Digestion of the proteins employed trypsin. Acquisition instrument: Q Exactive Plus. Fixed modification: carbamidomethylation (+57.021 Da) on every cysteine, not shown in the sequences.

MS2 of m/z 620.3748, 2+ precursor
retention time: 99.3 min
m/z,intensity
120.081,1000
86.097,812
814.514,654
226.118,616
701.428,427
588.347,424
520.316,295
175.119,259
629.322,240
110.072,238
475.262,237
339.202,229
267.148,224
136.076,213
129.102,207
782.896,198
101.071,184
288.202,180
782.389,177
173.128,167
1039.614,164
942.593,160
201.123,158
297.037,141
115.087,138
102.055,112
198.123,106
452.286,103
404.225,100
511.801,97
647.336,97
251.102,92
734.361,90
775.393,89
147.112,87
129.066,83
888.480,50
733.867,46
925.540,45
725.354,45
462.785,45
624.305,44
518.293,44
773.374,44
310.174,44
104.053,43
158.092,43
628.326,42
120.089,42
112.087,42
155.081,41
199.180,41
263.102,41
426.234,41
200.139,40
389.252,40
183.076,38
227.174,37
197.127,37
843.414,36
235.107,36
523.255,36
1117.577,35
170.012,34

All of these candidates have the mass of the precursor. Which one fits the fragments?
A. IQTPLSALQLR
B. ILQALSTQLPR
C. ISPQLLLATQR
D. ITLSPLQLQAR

C. Counting the matched b and y ions gives 2 for A, 2 for B, 9 for C and 1 for D.

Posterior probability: 99%
Labelled peaks:
  86.097 imm(L/I)
  101.071 imm(Q)
  112.087 imm(R-NH3)
  158.092 y1-NH3
  173.128 a2
  175.119 y1
  201.123 b2
  339.202 internal PQL
  404.225 y3
  426.234 b4
  452.286 internal PQLL
  462.785 y8-H2O²⁺
  475.262 y4
  511.801 y9-NH3²⁺
  520.316 y9²⁺
  588.347 y5
  701.428 y6
  814.514 y7
  925.540 y8-NH3
Another precursor seems to contribute: FFPPDHTQLQEELTR [z=3] - y3 389.252, y4 518.293, y5 647.336, y6 775.393, y7 888.480, y9 1117.577